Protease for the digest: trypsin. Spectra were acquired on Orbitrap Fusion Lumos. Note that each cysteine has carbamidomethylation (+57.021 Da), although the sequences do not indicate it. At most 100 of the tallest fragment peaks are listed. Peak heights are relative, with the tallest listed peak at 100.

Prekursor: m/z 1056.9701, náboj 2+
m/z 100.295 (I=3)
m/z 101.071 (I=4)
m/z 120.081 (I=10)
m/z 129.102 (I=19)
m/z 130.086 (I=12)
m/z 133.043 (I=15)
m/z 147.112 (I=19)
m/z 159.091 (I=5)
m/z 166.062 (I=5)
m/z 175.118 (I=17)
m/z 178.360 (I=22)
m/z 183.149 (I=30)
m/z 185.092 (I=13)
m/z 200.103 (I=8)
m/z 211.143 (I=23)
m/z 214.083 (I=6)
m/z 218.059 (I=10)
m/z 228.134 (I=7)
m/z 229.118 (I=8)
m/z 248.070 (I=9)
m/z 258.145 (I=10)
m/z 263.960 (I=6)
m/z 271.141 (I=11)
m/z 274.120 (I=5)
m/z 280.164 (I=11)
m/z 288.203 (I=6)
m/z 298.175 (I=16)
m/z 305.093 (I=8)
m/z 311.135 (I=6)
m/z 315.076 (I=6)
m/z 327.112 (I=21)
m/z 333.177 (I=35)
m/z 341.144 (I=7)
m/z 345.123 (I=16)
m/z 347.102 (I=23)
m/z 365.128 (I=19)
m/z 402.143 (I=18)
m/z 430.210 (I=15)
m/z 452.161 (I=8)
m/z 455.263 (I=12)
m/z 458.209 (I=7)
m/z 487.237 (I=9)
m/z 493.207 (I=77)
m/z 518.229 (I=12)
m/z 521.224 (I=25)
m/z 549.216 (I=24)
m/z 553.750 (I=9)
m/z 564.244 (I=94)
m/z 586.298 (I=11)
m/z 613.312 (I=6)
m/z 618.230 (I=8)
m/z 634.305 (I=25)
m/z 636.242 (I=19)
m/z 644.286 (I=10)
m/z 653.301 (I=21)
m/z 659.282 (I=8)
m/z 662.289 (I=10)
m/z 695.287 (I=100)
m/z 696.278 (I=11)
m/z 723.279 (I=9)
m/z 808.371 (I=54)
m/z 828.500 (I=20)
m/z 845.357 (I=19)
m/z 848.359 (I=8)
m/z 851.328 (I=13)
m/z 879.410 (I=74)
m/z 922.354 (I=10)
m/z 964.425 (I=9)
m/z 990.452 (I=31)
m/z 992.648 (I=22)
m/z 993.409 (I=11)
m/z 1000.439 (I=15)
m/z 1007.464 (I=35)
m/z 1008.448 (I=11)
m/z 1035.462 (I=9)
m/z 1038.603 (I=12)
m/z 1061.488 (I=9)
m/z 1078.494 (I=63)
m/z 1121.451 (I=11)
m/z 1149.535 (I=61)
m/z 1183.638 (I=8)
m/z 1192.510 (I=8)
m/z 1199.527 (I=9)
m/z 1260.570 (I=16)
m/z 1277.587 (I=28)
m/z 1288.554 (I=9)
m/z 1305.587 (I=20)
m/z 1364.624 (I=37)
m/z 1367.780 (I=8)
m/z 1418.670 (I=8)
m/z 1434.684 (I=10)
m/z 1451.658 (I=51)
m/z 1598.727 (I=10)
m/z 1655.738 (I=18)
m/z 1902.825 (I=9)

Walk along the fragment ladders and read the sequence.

The precursor's neutral mass is 2111.926 Da, given m/z 1056.9701 and charge 2+.

Beginning at water plus a proton (19.018), read the y ions from the C-terminus:
y1 147.112: +128.094 = K
y(n) 333.177: +186.065 = a gap that fits W, or A + D, or E + G (order open)
y(n) 493.207: +160.030 = C(+57.02)
y(n) 564.244: +71.037 = A
y(n) 695.287: +131.043 = M
y(n) 808.371: +113.084 = L/I
y(n) 879.410: +71.039 = A
y(n) 1007.464: +128.054 = Q
y(n) 1078.494: +71.030 = A
y(n) 1149.535: +71.041 = A
y(n) 1277.587: +128.052 = Q
y(n) 1364.624: +87.037 = S
y(n) 1451.658: +87.034 = S
y(n) 1598.727: +147.069 = F
y(n) 1655.738: +57.011 = G
What is left from the last y ion to MH+: 457.19 = a gap, not read here

Take a proton (1.007) as the start and read the b series from the N-terminus:
b2 211.143: +210.136 = a gap that fits L/I + P (order open)
b3 298.175: +87.032 = S
b4 458.209: +160.034 = C(+57.02)
b6 662.289: +204.080 = a gap that fits F + G (order open)
b(n) 964.425: +302.136 = a gap, not read here
b(n) 1035.462: +71.037 = A
b(n) 1305.587: +270.125 = a gap that fits N + R (order open)
b(n) 1418.670: +113.083 = L/I

That gives [210.136 Da]SCGFSSQAAQALMAC[186.065 Da]K; these steps do not settle the rest. I and L are not distinguished.

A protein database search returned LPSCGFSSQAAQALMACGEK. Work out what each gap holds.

- LP: calculated 210.137, observed 210.136
- GE: calculated 186.064, observed 186.065
The peptide's calculated mass is 2111.944 Da.

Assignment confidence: very likely, 90%
Interpreted peaks: 101.071 is Imm-Q, 120.081 is Imm-F, 129.102 is y1-H2O, 130.086 is y1-NH3, 133.043 is Imm-C(cam), 147.112 is y1, 183.149 is a2, 185.092 is internal PS, 200.103 is internal QA, 211.143 is b2, 218.059 is internal CG, 248.070 is internal SC, 258.145 is y2-H2O, 271.141 is internal QAA, 280.164 is b3-H2O, 298.175 is b3, 305.093 is internal SCG, 327.112 is internal PSC-H2O, 333.177 is y3, 345.123 is internal PSC, 347.102 is internal CGE, 365.128 is internal CGF, 402.143 is internal PSCG, 430.210 is a4, 452.161 is internal SCGF, 458.209 is b4, 493.207 is y4, 564.244 is y5, 634.305 is a6, 636.242 is internal PSCGFS, 644.286 is b6-H2O, 662.289 is b6, 695.287 is y6, 808.371 is y7, 879.410 is y8, 964.425 is b9, 990.452 is y9-NH3, 1000.439 is y19 2+, 1007.464 is y9, 1035.462 is b10, 1061.488 is y10-NH3, 1078.494 is y10, 1149.535 is y11, 1260.570 is y12-NH3, 1277.587 is y12, 1288.554 is b13-NH3, 1305.587 is b13, 1364.624 is y13, 1418.670 is b14, 1451.658 is y14, 1598.727 is y15, 1655.738 is y16, 1902.825 is y18